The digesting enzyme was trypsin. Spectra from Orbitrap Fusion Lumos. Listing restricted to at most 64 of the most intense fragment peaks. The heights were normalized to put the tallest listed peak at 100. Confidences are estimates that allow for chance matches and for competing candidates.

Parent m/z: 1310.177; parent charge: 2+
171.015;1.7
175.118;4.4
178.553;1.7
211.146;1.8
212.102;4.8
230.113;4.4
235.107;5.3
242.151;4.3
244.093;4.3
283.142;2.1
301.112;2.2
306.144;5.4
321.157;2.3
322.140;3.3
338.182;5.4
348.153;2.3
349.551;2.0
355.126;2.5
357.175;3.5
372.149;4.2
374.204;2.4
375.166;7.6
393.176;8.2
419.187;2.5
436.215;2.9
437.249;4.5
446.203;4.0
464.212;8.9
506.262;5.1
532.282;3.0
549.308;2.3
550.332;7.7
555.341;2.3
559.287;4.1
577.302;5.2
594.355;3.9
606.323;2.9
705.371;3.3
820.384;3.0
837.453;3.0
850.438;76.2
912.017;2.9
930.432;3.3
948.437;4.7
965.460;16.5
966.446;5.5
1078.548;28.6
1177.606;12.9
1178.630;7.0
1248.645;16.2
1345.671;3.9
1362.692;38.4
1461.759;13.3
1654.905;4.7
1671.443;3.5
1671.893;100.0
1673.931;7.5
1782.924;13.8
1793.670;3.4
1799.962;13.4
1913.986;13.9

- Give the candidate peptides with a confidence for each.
  ASAYALQDQPIVNAVIDGNEIVYR
Chance of being right: 99%

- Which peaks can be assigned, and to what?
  {"y1": 175.118, "b3-H2O": 212.102, "b3": 230.113, "int AY": 235.107, "int QD": 244.093, "int GNE": 301.112, "int AYA": 306.144, "y2-NH3": 321.157, "int SAY": 322.140, "y2": 338.182, "int LQD": 357.175, "int QDQ": 372.149, "b4-H2O": 375.166, "b4": 393.176, "a5": 436.215, "y3": 437.249, "b5-H2O": 446.203, "b5": 464.212, "y4": 550.332, "b6-H2O": 559.287, "b6": 577.302, "int PIVNAV": 594.355, "b8": 820.384, "y7": 850.438, "b9-H2O": 930.432, "b9": 948.437, "y8": 965.460, "y9": 1078.548, "y10": 1177.606, "y11": 1248.645, "y12-NH3": 1345.671, "y12": 1362.692, "y13": 1461.759, "y15": 1671.893, "y16-NH3": 1782.924, "y16": 1799.962}